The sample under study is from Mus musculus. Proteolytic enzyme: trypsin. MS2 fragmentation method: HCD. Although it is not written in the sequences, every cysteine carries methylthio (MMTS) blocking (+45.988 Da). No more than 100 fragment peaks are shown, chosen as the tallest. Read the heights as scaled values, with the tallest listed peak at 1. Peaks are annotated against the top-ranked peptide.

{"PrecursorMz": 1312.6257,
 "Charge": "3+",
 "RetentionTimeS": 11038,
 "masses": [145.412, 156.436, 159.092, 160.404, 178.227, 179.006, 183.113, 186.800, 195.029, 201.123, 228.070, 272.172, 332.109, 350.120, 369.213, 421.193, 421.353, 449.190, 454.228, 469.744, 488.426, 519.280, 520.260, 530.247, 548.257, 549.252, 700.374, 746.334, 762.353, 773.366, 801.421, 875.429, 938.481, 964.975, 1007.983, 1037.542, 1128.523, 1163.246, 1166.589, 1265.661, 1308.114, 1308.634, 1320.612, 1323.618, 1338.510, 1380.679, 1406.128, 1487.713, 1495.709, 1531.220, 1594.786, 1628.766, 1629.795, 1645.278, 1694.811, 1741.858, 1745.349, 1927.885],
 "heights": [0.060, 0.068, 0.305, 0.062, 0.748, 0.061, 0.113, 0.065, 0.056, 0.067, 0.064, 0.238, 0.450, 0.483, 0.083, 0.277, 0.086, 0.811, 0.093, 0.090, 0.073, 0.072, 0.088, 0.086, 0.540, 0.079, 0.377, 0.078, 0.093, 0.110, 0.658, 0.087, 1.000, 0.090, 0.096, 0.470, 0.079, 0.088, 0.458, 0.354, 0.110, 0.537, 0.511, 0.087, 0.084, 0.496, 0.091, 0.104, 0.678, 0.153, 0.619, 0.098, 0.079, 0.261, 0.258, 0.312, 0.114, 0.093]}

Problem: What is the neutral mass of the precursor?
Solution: It comes to 3934.855 Da, via (m/z − 1.00728) × 3.

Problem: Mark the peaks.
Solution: 272.172 = y2 +PR; 700.374 = y6; 801.421 = y7 +T; 938.481 = y8 +H; 469.744 = y8 2+; 1037.542 = y9 +V; 519.280 = y9 2+; 1166.589 = y10 +E; 1265.661 = y11 +V; 1380.679 = y12 +D; 1495.709 = y13 +D; 1594.786 = y14 +V; 1741.858 = y15 +F; 1007.983 = y17 2+ +SW; 1308.634 = y22 2+; 1487.713 = y25 2+ +KDD; 1531.220 = y26 2+ +S; 1645.278 = y28 2+ +DI; 1694.811 = y29 2+ +V; 201.123 = b2 +VT; 350.120 = b3 +C; 449.190 = b4 +V; 548.257 = b5 +V; 762.353 = b7 +VD; 875.429 = b8 +I; 1320.612 = b12; 183.113 = b2-H2O; 332.109 = b3-H2O; 530.247 = b5-H2O; 1628.766 = b15-NH3; 421.193 = a4; 520.260 = a5; 159.092 = immonium W

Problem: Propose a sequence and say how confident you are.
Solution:
1) VTCVVVDISKDDPEVQ[Deamidated]FSWFVDDVEVHTAQTQPR: 0.90

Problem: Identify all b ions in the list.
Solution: b2, b3, b4, b5, b7, b8 and b12.

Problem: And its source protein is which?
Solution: Ig gamma-1 chain C region, membrane-bound form (Ighg1, P01869), residues 136 to 169 (not unique: other genes encoding it, 3).

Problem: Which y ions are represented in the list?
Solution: y2, y6, y7, y8, y9, y10, y11, y12, y13, y14, y15, y17, y22, y25, y26, y28 and y29.